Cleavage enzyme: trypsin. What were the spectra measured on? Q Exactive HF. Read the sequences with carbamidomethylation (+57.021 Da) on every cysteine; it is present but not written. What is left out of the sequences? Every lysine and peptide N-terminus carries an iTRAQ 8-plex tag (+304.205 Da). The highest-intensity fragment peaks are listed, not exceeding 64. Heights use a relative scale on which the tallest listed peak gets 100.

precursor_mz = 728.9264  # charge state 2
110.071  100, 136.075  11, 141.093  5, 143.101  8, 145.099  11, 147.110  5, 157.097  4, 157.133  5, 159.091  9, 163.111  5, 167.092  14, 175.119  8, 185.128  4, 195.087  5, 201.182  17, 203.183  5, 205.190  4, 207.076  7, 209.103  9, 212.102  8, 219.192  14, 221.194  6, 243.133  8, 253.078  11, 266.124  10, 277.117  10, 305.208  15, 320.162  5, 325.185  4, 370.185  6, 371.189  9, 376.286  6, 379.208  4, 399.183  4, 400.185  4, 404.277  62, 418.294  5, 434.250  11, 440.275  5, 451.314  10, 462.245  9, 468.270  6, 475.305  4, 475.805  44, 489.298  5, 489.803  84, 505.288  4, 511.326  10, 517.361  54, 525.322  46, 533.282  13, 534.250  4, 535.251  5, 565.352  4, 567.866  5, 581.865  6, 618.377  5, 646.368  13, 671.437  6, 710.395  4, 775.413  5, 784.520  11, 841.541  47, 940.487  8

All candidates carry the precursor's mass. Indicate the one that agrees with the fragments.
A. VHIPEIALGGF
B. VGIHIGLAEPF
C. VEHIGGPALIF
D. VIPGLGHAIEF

D, i.e. VIPGLGHAIEF.

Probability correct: 99%
Labelled peaks: imm H = 110.07; b7++ = 489.80; b1 = 404.28; b2 = 517.36; b6 = 841.54; b8++ = 525.32; GH-CO internal = 167.09; PGLGHA internal = 533.28; b5 = 784.52; GHA internal = 266.12; y2-H2O = 277.12; HA internal = 209.10; PGLGH internal = 462.25; y9 = 940.49; IE internal = 243.13; b9++ = 581.87; a1 = 376.29; b4 = 671.44; GH internal = 195.09; AI-CO internal = 157.13; LGHA internal = 379.21; AI internal = 185.13; PGLG internal = 325.19